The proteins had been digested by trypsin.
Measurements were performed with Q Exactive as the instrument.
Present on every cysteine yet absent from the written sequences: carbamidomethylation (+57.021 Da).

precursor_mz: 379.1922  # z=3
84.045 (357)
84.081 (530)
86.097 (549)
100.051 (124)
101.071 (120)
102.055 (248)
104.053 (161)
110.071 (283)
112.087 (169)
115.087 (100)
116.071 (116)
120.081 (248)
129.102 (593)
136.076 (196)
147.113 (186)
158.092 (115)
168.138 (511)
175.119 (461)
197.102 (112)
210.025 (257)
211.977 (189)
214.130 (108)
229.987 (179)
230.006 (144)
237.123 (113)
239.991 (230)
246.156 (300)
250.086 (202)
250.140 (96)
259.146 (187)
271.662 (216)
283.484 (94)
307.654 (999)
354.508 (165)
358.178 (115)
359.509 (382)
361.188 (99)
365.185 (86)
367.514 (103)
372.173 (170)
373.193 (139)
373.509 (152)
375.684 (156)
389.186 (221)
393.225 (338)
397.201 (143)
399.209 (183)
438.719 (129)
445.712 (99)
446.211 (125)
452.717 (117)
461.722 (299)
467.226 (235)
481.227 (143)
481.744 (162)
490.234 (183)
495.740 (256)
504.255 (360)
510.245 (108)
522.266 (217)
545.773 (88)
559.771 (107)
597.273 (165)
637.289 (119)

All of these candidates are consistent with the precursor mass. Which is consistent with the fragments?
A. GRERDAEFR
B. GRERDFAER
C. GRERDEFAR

Choice C, GRERDEFAR.

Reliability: secure
Matched peaks:
b5++	307.654
y1+	175.119
y4-H2O+	504.255
imm(E-H2O)	84.045
y3+	393.225
y2+	246.156
y7++	461.722
imm(E)	102.055
imm(F)	120.081
y4+	522.266
b6++	372.173
imm(R-NH3)	112.087
b5-NH3+	597.273
b8++	481.227
y6++	397.201
y5+	637.289
y7-H2O++	452.717
y1-NH3+	158.092
b2-NH3+	197.102
b2+	214.130
b7++	445.712
b4++	250.140